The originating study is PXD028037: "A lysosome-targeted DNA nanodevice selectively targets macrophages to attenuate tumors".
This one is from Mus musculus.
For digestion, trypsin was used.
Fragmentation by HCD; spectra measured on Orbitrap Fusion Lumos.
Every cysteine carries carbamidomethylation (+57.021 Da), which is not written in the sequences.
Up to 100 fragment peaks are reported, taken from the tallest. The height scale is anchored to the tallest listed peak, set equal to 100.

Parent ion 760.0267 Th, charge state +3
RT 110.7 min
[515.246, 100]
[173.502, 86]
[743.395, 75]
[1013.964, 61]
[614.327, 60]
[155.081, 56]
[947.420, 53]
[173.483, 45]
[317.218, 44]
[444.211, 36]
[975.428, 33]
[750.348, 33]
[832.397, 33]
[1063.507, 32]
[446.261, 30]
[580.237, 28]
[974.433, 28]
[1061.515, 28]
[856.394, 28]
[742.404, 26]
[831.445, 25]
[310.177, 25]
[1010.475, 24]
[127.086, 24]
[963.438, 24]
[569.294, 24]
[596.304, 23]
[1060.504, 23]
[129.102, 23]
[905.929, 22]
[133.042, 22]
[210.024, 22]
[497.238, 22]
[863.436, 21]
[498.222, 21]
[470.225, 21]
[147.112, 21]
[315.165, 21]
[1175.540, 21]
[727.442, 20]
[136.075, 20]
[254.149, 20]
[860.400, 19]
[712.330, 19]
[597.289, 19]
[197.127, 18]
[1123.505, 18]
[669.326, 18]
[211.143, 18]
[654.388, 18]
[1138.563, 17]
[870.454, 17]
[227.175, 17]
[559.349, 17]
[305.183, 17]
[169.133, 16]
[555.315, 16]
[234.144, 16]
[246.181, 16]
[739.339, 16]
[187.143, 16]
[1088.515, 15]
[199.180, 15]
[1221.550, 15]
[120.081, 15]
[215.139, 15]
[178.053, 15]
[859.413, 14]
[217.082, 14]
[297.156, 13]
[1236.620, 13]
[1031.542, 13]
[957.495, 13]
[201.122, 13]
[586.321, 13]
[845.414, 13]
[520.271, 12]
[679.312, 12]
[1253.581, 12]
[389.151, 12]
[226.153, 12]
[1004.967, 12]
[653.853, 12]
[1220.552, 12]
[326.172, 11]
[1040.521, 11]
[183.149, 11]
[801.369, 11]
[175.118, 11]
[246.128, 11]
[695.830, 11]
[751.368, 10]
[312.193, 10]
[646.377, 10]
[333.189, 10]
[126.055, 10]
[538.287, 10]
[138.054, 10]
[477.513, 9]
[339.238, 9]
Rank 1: KPISEVTDSTCLDYMEVYK
Confidence in the match: 0.90
PTMs: only the fixed ones
Molecular formula: C99H156N22O35S2
Matched intensity: 19%
Bond coverage: 14 of 18
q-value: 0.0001
Protein match: F-box only protein 4 (Fbxo4, Q8CHQ0)
Measured neutral mass: 2277.058 Da
Order not shown by the fragments: K1-P2, S4-E5, T7-D8, E16-V17
Assigned peaks: 147.112 = y1 | 310.177 = y2 | 538.287 = y4 | 669.326 = y5 | 832.397 = y6 | 947.420 = y7 | 1060.504 = y8 | 1220.552 = y9 | 226.153 = b2 | 339.238 = b3 | 555.315 = b5 | 654.388 = b6 | 870.454 = b8 | 957.495 = b9 | 129.102 = y1-H2O | 520.271 = y4-H2O | 1040.521 = b10-H2O | 133.042 = imm. C(cam) | 136.075 = imm. Y | 1061.515 = y8+i | 1221.550 = y9+i